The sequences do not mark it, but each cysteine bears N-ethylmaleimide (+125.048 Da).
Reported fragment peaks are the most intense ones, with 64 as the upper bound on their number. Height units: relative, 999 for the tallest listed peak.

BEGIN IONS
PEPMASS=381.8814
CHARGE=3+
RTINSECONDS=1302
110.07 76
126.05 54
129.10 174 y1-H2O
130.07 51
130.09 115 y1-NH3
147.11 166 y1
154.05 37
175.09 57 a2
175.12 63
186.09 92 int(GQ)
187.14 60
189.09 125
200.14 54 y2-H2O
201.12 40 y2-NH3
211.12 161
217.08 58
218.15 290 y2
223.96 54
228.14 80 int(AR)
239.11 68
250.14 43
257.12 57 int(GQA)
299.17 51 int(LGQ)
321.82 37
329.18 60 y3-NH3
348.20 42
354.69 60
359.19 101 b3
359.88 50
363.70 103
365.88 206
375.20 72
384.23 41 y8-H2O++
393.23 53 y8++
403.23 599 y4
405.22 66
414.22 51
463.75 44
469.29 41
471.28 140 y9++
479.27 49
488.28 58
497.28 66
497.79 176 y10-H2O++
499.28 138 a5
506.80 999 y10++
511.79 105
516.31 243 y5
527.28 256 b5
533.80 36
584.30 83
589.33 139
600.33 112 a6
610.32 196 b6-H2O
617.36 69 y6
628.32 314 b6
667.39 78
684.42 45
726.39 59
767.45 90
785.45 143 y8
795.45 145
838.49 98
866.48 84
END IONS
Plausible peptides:
- MARPATLGQAK (confidence 99%)
Modified residues: none; Chemical formula: C48H86N16O14S; Explained intensity: 64%; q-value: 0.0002; Order taken from the database: P4-A5, G8-Q9
Likely co-fragmented peptide: SEVTHTLAER, 3+, precursor 381.53. Ions: 175.12: y1; 217.08: b2; 375.20: y3; 488.28: y4; 589.33: y5; 726.39: y6

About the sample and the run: The study covers Yarrowia lipolytica and Rhodotorula toruloides. Sample details: strain: IFO0880; material: cells; method: label-free data-dependent acquisition, Orbitrap Fusion Lumos. Proteins were cut into peptides with trypsin. Note that fragmentation was by HCD.